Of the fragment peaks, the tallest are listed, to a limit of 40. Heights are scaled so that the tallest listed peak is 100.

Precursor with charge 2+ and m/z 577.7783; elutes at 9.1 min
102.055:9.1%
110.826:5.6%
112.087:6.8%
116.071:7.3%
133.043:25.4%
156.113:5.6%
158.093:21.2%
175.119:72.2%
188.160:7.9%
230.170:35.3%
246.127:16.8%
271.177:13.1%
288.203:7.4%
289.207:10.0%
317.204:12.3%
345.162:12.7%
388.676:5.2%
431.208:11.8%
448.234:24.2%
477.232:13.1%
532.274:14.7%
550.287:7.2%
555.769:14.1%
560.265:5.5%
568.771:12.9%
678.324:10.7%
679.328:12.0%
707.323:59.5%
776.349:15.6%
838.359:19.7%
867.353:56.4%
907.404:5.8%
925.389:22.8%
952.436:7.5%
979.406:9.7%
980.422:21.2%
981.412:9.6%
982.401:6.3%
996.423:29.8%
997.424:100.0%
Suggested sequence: (+229.16)-SC(+57.02)TEC(+57.02)IR [confident, 99%]
Modified residues: a TMT 6/10/11-plex tag on the N-terminus, carbamidomethylation on C2 and carbamidomethylation on C5; Elemental formula: C42[13C]4H80N13[15N]O16S2; Monoisotopic mass: 1153.5423 Da; Precursor error: -0.2 ppm; Backbone bonds with an ion: 5 of 6; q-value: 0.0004; Source protein: Integrin beta (ITGB4, A0A8V1AQ72); Protein's organism: Gallus gallus; Observed mass: 1153.542 Da
Peak labels: Imm-E = 102.055 | Imm-R-NH3 = 112.087 | Imm-C(cam) = 133.043 | y1-NH3 = 158.093 | y1 = 175.119 | whole tag = 230.170 | y2-NH3 = 271.177 | y2 = 288.203 | a1 = 289.207 | b1 = 317.204 | y3-NH3 = 431.208 | y3 = 448.234 | b2 = 477.232 | a3 = 550.287 | b3-H2O = 560.265 | p-H2O++ = 568.771 | y5 = 678.324 | a4 = 679.328 | b4 = 707.323 | y6 = 838.359 | b5 = 867.353

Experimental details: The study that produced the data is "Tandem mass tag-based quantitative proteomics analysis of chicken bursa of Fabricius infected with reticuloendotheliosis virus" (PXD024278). The sample derives from Gallus gallus. Conditions of this sample: strain: specific-pathogen-free chicken; material: bursa of Fabricius; fraction: 5. Proteins were subjected to digestion with trypsin. Mass spectrometer Q Exactive Plus, fragmentation HCD.